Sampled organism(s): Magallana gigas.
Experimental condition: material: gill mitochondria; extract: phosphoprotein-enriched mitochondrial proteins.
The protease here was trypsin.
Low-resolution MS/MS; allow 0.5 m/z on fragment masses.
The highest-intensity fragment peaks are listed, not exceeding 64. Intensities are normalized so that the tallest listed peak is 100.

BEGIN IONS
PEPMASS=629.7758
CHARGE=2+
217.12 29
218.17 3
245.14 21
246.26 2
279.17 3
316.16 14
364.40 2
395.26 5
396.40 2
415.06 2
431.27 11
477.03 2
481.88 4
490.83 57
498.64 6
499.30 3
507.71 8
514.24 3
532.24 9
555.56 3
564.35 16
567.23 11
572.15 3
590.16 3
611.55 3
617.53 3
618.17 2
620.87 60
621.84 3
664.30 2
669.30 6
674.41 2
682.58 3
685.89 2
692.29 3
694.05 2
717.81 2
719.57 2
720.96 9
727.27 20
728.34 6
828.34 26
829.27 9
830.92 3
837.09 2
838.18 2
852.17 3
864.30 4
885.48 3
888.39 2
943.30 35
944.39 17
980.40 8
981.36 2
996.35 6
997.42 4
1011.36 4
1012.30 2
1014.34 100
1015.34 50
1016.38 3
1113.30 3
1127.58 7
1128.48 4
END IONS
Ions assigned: [(395.26, "y3 +FTK"), (567.23, "y5 +GD"), (727.27, "y6 +C(cam)"), (828.34, "y7 +T"), (943.30, "y8 +D"), (1014.34, "y9 +A"), (507.71, "y9++"), (1127.58, "y10 +L"), (564.35, "y10++"), (245.14, "b2 +ML"), (316.16, "b3 +A"), (431.27, "b4 +D"), (532.24, "b5 +T"), (692.29, "b6 +C(cam)"), (864.30, "b8 +GD"), (1011.36, "b9 +F"), (996.35, "y9-H2O"), (514.24, "b5-H2O"), (217.12, "a2"), (620.87, "precursor-H2O++"), (728.34, "y6 M+1"), (829.27, "y7 M+1"), (944.39, "y8 M+1"), (1012.30, "b9 M+1"), (1015.34, "y9 M+1"), (1128.48, "y10 M+1")]
Interpretation: MLADTC(cam)GDFTK
ID confidence: very strong
Close rivals: none
Chemical formula: C52H83N13O19S2
Calculated mass: 1257.5370 Da
Error: +0.1 ppm
Matched intensity: 74%
Neutral mass: 1257.537 Da
Stretches of unproven order: G7-D8, T10-K11